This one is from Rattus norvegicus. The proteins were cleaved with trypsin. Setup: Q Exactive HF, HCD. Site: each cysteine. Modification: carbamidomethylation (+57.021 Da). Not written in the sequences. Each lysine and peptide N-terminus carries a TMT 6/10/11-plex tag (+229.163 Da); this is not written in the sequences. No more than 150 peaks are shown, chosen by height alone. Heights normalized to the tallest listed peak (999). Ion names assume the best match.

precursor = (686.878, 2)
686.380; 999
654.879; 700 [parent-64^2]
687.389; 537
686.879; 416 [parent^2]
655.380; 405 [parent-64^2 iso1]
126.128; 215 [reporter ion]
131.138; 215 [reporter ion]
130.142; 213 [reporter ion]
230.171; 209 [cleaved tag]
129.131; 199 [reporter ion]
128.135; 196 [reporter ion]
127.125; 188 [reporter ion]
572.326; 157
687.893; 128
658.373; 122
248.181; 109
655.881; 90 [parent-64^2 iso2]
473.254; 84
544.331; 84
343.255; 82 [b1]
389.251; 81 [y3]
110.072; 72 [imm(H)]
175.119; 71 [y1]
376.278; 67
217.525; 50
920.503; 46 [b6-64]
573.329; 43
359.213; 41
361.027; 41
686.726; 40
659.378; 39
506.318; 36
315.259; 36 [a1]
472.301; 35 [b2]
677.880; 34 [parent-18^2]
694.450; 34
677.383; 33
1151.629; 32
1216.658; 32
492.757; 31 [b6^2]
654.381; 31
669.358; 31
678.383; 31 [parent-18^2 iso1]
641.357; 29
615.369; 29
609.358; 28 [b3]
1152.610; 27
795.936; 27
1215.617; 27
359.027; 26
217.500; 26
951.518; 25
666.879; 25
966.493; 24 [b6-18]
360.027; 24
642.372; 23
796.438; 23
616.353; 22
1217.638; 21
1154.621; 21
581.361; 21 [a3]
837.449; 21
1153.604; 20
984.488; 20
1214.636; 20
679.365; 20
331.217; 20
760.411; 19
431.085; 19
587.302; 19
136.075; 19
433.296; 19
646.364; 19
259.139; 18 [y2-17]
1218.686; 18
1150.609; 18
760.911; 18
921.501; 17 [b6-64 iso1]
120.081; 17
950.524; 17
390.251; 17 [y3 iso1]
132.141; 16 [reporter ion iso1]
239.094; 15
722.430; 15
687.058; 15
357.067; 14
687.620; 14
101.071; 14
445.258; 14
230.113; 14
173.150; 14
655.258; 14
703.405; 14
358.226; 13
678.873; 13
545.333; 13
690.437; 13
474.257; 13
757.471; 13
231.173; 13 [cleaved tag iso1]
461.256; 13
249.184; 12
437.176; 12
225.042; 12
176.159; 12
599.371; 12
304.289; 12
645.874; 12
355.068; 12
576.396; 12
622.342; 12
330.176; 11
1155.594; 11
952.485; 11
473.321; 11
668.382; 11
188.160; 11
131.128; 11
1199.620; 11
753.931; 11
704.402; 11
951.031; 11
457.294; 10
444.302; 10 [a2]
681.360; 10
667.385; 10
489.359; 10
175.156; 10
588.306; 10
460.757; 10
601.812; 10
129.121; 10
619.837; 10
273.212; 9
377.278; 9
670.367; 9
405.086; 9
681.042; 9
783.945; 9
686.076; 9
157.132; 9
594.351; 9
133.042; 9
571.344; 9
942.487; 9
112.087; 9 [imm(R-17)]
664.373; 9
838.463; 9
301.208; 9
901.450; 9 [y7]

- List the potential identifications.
  LEHIM[Oxidation]DLTR, very strong, 98%

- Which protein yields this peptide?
  Cytoplasmic dynein 1 heavy chain 1 (Dync1h1, P38650), residues 2441 to 2449 (other genes whose proteins hold it: 1).

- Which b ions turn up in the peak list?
  b1, b2, b3 and b6.

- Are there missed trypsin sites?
  None were missed.

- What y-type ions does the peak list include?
  y1, y3 and y7.